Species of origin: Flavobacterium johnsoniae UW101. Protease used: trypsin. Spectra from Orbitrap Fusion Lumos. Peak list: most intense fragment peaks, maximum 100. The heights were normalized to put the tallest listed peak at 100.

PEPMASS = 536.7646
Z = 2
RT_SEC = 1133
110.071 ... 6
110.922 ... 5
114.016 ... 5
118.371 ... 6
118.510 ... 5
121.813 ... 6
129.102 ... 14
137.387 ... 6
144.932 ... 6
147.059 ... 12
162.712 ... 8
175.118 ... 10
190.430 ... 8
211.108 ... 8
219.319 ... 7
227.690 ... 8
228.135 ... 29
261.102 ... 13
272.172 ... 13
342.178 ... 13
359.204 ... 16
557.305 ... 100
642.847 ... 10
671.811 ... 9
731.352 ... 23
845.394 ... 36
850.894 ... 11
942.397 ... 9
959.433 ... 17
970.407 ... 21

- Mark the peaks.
  y(5): 557.305
y(7): 845.394
b(2): 228.135
y(6): 731.352
y(8): 959.433
y(3): 359.204
b(3): 342.178
y(2): 272.172
y(1): 175.118
b(2)-NH3: 211.108

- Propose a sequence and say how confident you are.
  LNNC(pam)PTSPR, fairly confident, 90%

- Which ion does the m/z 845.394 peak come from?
  m/z 845.394 is y(7): the last 7 residues (NCPTSPR), charge 1+.

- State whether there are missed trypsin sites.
  Missed cleavages: none.

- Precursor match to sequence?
  m/z calculated: 536.7638. Resulting error: +1.4 ppm.